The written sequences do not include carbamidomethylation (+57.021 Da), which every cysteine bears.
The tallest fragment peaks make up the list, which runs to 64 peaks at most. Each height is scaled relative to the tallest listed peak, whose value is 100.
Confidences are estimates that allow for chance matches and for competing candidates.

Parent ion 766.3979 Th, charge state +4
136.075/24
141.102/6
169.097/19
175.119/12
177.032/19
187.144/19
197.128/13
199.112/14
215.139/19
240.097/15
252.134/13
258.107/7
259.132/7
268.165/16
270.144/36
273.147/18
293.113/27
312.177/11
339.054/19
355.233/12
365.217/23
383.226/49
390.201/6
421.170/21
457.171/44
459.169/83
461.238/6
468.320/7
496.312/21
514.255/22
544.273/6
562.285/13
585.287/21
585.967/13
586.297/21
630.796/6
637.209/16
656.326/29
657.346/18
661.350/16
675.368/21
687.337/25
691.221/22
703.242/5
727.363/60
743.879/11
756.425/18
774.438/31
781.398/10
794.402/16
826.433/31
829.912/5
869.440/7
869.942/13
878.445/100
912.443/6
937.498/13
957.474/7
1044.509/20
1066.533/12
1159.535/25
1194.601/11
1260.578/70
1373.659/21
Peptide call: LTAFELVYEQIPATLITDSMVAAAMAHR
Confidence: near certain
Mods: none; Calculated mass: 3061.5617 Da; Precursor mass error: +0.3 ppm; Explained intensity: 74%; Backbone bonds with an ion: 23 of 27; Protein: Methylthioribose-1-phosphate isomerase (MRI1, Q9BV20); Species: Homo sapiens; Precursor neutral mass: 3061.562 Da; Order taken from the database: L1-T2, A3-E5, M25-A26
Ions assigned:
136.075 imm(Y)
141.102 int. PA-CO
169.097 int. PA
175.119 y1
187.144 a2
197.128 b2-H2O
215.139 b2
240.097 int. EQ-H2O
252.134 int. PAT-H2O
258.107 int. EQ
268.165 b3-H2O
270.144 int. PAT
293.113 int. YE
312.177 y2
383.226 int. IPAT
390.201 int. FEL
421.170 int. YEQ
461.238 int. AFEL
496.312 int. PATLI
514.255 y4
544.273 b5-H2O
562.285 b5
585.287 y5
585.967 y17 3+
586.297 y17 3+ isotope
630.796 y12 2+
656.326 y6
675.368 b6
687.337 y13 2+
727.363 y7
743.879 y14 2+
756.425 b7-H2O
774.438 b7
794.402 y15 2+
826.433 y8
829.912 y16 2+
869.440 y17-H2O 2+
869.942 y17-NH3 2+
878.445 y17 2+
937.498 b8
957.474 y9
1044.509 y10
1066.533 b9
1159.535 y11
1194.601 b10
1260.578 y12
1373.659 y13

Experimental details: Biological source: Homo sapiens. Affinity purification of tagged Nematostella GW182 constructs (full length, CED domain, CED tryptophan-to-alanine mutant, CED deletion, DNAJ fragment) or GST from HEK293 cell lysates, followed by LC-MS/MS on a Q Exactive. Sample conditions: strain: HEK293; material: cells; method: affinity purification LC-MS/MS, Q Exactive. Peptides were generated by digestion with trypsin. Fragmentation: HCD.